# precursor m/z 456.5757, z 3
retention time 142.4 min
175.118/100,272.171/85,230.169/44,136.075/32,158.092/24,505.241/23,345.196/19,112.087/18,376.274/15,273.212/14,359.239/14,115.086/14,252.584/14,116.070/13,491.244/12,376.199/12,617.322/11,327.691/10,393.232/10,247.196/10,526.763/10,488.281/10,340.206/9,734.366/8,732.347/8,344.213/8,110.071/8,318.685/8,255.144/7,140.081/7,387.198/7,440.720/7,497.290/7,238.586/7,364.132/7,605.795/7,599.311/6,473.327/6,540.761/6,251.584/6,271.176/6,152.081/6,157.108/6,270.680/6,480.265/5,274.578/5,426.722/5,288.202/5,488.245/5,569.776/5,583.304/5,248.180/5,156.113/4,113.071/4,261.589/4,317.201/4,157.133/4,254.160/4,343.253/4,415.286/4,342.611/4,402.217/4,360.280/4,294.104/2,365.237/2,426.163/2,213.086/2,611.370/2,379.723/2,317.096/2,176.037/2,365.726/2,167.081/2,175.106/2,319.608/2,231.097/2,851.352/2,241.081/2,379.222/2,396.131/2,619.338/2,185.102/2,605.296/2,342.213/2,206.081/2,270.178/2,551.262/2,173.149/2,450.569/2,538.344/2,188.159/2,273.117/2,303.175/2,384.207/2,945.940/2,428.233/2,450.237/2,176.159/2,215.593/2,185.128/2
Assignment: [+229.1629]-YSRDEEALR - 99%
PTMs: a TMT 6/10/11-plex tag on the N-terminus | Chemical formula: C55[13C]4H95N16[15N]O20 | Monoisotopic mass: 1366.7044 Da | Precursor error: +0.6 ppm | Bonds covered: 8 of 8 | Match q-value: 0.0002 | Protein: Uncharacterized protein (CHLRE_01g025400v5, A0A2K3E6E5) | Location: 1909-1917 | Neutral mass: 1366.705 Da | Residues the ladder does not order: none
Fragment matches: y1 = 175.12, y2 = 288.20, y3 = 359.24, y4 = 488.28, y5 = 617.32, y6 = 732.35, y8^2 = 488.25, b1 = 393.23, b2 = 480.27, b3^2 = 318.69, b4^2 = 376.20, b5^2 = 440.72, b6^2 = 505.24, b7^2 = 540.76, y1-H2O = 157.11, y1-NH3 = 158.09, y2-NH3 = 271.18, y3-NH3 = 342.21, y5-H2O = 599.31, b3-NH3 = 619.34, b4-NH3 = 734.37, a1 = 365.24, p-H2O^3 = 450.57, immonium R-NH3 = 112.09, immonium Y = 136.08, intact tag = 230.17

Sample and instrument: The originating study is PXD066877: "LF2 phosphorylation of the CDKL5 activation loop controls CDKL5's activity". The sample comes from Chlamydomonas reinhardtii. Experimental condition: method: TMT 6-plex, Q Exactive Plus. The protein sample was treated with trypsin for digestion. Precursor fragmentation: HCD.